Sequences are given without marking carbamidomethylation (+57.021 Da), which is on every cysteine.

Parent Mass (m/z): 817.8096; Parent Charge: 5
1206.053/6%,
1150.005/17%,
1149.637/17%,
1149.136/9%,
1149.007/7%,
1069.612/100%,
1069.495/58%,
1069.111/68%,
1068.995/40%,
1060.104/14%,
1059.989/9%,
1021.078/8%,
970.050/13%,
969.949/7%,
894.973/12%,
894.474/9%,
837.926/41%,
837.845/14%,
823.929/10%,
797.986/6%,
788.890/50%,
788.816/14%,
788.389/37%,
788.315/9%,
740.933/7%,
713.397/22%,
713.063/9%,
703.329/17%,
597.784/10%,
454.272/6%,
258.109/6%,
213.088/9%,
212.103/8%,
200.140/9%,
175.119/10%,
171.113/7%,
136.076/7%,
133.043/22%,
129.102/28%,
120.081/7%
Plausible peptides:
- KAPDAGGCLHADPDLGVLCPTGCQLQEALLQQERPIR selected as M+1 (prob. 0.60)
Neutral mass: 4084.012 Da (M+1 peak)
Annotated peaks:
133.04	imm. C(cam)
175.12	y1
200.14	b2

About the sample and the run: The sample comes from Homo sapiens. Sample details: clinical group: histologically normal; time: adult; material: lung; extract: SDS-PAGE gel protein fractionation; method: gel fractionation, LTQ Orbitrap Elite; fraction: 20. Proteins were digested with trypsin. Precursors were fragmented using HCD.